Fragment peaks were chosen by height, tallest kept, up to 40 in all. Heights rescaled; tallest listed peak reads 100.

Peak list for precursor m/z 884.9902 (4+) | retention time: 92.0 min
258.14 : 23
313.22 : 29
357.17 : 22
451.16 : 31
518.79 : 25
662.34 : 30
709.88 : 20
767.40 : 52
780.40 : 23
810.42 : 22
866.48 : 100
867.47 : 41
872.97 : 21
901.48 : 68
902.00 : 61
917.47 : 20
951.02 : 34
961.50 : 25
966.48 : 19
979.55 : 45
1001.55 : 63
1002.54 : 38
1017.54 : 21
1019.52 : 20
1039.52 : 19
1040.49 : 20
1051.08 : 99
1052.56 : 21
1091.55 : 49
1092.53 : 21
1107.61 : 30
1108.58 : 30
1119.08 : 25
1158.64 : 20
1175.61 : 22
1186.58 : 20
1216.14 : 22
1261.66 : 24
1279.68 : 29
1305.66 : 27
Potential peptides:
  DLRAPDVVIGADTIVTVGGLILEKPVDKQDAYR [0.90]
Theoretical neutral mass: 3535.9250 Da | Precursor mass error: +1.9 ppm | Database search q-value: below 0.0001 | Species: Homo sapiens | Residues whose order the peaks leave open: D1-V7, D12-T13, G19-K24, P25-D27, K28-R33
Fragment matches:
258.14 : 23 [EK internal]
313.22 : 29 [?]
357.17 : 22 [IGAD internal]
451.16 : 31 [?]
518.79 : 25 [b10^2]
662.34 : 30 [b13^2]
709.88 : 20 [b14-H2O^2]
767.40 : 52 [b7]
780.40 : 23 [y6]
810.42 : 22 [b16-NH3^2]
866.48 : 100 [b8]
867.47 : 41 [?]
872.97 : 21 [y15^2]
901.48 : 68 [y16^2]
902.00 : 61 [?]
917.47 : 20 [?]
951.02 : 34 [y17^2]
961.50 : 25 [?]
966.48 : 19 [?]
979.55 : 45 [b9]
1001.55 : 63 [y18^2]
1002.54 : 38 [?]
1017.54 : 21 [?]
1019.52 : 20 [?]
1039.52 : 19 [?]
1040.49 : 20 [?]
1051.08 : 99 [y19^2]
1052.56 : 21 [?]
1091.55 : 49 [y9]
1092.53 : 21 [?]
1107.61 : 30 [b11]
1108.58 : 30 [?]
1119.08 : 25 [?]
1158.64 : 20 [?]
1175.61 : 22 [?]
1186.58 : 20 [?]
1216.14 : 22 [?]
1261.66 : 24 [?]
1279.68 : 29 [y24^2]
1305.66 : 27 [b13-H2O]

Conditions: Sample from Homo sapiens. Sample details: strain: HEK293; material: cell lysate; extract: GFP-Trap affinity pull-down. The protease used was trypsin. Tandem mass spectra were obtained on Q Exactive HF-X by means of HCD fragmentation.